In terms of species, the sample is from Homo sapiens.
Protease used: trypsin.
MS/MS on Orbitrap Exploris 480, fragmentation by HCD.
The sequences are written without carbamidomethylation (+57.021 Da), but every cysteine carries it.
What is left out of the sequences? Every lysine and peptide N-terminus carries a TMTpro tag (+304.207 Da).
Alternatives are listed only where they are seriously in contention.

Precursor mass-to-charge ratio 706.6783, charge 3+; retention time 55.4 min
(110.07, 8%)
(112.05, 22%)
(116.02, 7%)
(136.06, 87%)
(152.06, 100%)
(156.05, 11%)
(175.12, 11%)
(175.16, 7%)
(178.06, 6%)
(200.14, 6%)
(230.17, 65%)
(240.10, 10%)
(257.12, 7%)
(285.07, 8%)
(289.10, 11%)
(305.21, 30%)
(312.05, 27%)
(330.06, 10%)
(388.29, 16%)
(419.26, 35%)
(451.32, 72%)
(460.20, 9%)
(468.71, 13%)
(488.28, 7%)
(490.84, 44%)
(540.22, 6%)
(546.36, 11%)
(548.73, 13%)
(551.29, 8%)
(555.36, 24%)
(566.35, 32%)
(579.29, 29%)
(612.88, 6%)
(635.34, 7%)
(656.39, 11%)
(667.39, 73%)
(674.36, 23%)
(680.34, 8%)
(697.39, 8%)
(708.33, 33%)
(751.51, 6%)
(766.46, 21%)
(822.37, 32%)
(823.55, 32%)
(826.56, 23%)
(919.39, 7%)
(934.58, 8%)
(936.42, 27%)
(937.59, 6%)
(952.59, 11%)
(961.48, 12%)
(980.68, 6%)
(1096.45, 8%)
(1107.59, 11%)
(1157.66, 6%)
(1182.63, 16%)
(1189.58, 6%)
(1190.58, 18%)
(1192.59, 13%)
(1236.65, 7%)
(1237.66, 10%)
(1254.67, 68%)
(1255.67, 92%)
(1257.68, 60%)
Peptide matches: {"NCENNCQQVTDK": 0.99}
Modifications: only the fixed ones; Monoisotopic mass: 2117.0127 Da; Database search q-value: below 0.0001; Protein match: Leiomodin-3 (LMOD3, Q0VAK6); Residues: 183-194; Protein's organism: Homo sapiens; Residues the ladder does not order: none
Fragment assignments:
- whole tag, 305.21
- b(1), 419.26
- y(1), 451.32
- a(2), 551.29
- y(2), 566.35
- b(2), 579.29
- y(3), 667.39
- a(3), 680.34
- b(3), 708.33
- y(4), 766.46
- b(4), 822.37
- b(5)-NH3, 919.39
- b(5), 936.42
- b(6), 1096.45